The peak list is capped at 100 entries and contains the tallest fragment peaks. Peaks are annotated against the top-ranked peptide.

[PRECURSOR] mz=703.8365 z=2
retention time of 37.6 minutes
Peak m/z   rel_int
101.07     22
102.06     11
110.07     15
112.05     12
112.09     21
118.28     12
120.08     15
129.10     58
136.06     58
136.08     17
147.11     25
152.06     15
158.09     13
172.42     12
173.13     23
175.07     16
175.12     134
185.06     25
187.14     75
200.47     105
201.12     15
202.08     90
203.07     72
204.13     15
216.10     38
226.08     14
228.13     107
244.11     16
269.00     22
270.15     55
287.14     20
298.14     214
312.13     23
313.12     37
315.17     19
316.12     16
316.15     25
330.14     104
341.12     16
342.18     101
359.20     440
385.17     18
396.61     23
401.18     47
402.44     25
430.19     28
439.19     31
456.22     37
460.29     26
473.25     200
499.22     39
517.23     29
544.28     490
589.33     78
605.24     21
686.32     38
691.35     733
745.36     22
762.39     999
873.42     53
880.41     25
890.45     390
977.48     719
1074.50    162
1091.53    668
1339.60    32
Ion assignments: {"y1+ +R": 175.12, "y3+ +PS": 359.20, "y4+ +N": 473.25, "y5+ +A": 544.28, "y6+ +F": 691.35, "y7+ +A": 762.39, "y8+ +Q": 890.45, "y9+ +S": 977.48, "y10+ +N": 1091.53, "b2+ +DS": 203.07, "b3+ +I": 316.15, "b4+ +N": 430.19, "b5+ +S": 517.23, "y1-NH3+": 158.09, "y3-NH3+": 342.18, "y4-NH3+": 456.22, "y7-NH3+": 745.36, "y8-NH3+": 873.42, "y10-NH3+": 1074.50, "b2-H2O+": 185.06, "b3-H2O+": 298.14, "b5-H2O+": 499.22, "a2+": 175.07, "int. SI-CO": 173.13, "int. SI": 201.12, "int. NS": 202.08, "int. SQ": 216.10, "int. IN": 228.13, "int. SQA": 287.14, "int. NSQ-H2O": 312.13, "int. SIN": 315.17, "int. NSQ": 330.14, "int. NSQA": 401.18, "immonium Q": 101.07, "immonium R-NH3": 112.09, "immonium F": 120.08}
Peptide call: DSINSQAFANPSR (99%)
Formula: C58H91N19O22 | Precursor mass error: -0.1 ppm | Bond coverage: 10 of 12 | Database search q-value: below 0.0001 | Measured neutral mass: 1405.658 Da

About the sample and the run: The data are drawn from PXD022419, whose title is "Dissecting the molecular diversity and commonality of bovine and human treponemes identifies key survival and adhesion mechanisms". Sample conditions: organism: Treponema phagedenis; material: cell pellet. Proteolysis: trypsin. Source instrument: Q Exactive.